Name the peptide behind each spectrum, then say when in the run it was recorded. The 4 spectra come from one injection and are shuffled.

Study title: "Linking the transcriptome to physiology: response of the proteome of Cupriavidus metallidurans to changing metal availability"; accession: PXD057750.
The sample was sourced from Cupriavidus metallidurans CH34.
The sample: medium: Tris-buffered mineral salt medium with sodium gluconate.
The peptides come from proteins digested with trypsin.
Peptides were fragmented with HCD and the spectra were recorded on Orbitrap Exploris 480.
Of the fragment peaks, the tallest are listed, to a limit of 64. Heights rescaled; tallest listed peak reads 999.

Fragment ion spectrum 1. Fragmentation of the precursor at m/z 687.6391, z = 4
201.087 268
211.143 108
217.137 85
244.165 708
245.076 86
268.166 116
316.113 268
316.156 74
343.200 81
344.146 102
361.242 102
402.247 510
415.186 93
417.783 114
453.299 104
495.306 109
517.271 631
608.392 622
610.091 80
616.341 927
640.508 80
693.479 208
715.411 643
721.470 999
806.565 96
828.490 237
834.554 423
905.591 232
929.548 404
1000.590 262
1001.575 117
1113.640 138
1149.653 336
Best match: AGRPLLIIAEDVEGEALATLVVN[+0.9840]NIR
Confidence: high, 95%
Fragment ions:
201.087  AE internal
211.143  PL internal
245.076  ED internal
316.113  AED internal
344.146  EDV internal
361.242  b7++
402.247  y3+
415.186  AEDV internal
417.783  b8++
453.299  b9++
495.306  b5+
517.271  y4+
608.392  b6+
616.341  y5+
693.479  a7+
715.411  y6+
721.470  b7+
806.565  a8+
828.490  y7+
834.554  b8+
905.591  b9+
929.548  y8+
1000.590  y9+
1149.653  b11+
Recorded at 166.3 min

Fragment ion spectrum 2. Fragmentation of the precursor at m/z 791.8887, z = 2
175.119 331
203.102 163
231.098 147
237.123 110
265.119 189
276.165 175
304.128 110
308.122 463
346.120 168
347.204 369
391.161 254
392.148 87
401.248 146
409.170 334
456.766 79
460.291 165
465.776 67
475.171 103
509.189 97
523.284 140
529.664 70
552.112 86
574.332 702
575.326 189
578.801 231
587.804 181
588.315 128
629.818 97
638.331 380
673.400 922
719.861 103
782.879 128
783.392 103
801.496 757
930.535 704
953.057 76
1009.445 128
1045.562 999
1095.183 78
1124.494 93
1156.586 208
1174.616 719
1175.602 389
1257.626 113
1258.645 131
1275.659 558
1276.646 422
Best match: SGYTEDEKVNIATR
Confidence: very high, 99%
Fragment ions:
175.119  y1+
203.102  TE-CO internal
231.098  TE internal
237.123  YT-CO internal
265.119  YT internal
276.165  y2+
308.122  b3+
347.204  y3+
391.161  b4-H2O+
401.248  y7++
409.170  b4+
456.766  y8-H2O++
460.291  y4+
465.776  y8++
509.189  YTED internal
523.284  y9++
574.332  y5+
578.801  y10-H2O++
587.804  y10++
629.818  y11-NH3++
638.331  y11++
673.400  y6+
719.861  y12++
782.879  precursor-H2O++
801.496  y7+
930.535  y8+
1009.445  b9+
1045.562  y9+
1156.586  y10-H2O+
1174.616  y10+
1257.626  y11-H2O+
1258.645  y11-NH3+
1275.659  y11+
Recorded at 46.6 min

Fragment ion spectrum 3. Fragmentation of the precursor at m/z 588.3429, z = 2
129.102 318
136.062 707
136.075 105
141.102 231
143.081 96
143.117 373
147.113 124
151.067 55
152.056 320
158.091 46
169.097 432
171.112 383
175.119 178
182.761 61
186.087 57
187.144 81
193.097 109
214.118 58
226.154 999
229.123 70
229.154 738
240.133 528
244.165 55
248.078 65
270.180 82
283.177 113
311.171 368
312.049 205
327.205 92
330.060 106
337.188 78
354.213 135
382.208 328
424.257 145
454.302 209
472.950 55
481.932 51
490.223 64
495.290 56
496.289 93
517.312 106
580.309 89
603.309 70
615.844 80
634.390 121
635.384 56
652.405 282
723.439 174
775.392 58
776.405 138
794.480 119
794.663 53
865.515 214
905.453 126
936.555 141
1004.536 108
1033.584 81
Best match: AAPAAAAPTPKPL
Confidence: very high, 99%
Fragment ions:
143.081  b2+
214.118  AAA internal
229.154  y2+
240.133  b3+
283.177  a4+
311.171  b4+
327.205  TPK internal
354.213  a5+
382.208  b5+
424.257  y9-H2O++
454.302  y4+
517.312  y11++
634.390  y6-H2O+
635.384  y6-NH3+
652.405  y6+
723.439  y7+
794.480  y8+
865.515  y9+
936.555  y10+
Recorded at 49.5 min

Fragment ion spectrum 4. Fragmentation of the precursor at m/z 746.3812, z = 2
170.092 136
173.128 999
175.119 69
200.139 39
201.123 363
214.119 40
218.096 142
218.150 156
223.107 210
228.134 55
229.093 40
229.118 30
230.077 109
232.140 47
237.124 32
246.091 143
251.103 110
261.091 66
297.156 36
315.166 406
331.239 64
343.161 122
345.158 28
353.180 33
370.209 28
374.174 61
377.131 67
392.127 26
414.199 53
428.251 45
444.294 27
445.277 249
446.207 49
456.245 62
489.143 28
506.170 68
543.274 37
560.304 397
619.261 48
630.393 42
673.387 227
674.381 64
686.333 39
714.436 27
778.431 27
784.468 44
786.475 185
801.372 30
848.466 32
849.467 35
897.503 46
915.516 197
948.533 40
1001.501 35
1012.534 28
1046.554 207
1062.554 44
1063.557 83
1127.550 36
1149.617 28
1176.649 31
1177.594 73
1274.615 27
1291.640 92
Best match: TVNMMELIN[+0.9840]NIAK
Confidence: very high, 98%
Fragment ions:
173.128  a2+
200.139  y2-H2O+
201.123  b2+
214.119  VN internal
218.096  NM-CO internal
218.150  y2+
228.134  NI internal
229.118  IN[+0.9840] internal
230.077  N[+0.9840]N internal
246.091  NM internal
261.091  ME internal
297.156  b3-H2O+
315.166  b3+
343.161  IN[+0.9840]N internal
345.158  VNM internal
374.174  MEL internal
377.131  NMM internal
414.199  N[+0.9840]NIA internal
428.251  y4-NH3+
445.277  y4+
446.207  b4+
456.245  LIN[+0.9840]N internal
506.170  NMME internal
543.274  y5-NH3+
560.304  y5+
673.387  y6+
786.475  y7+
897.503  y8-H2O+
915.516  y8+
1046.554  y9+
1177.594  y10+
1274.615  b11+
1291.640  y11+
Recorded at 106.6 min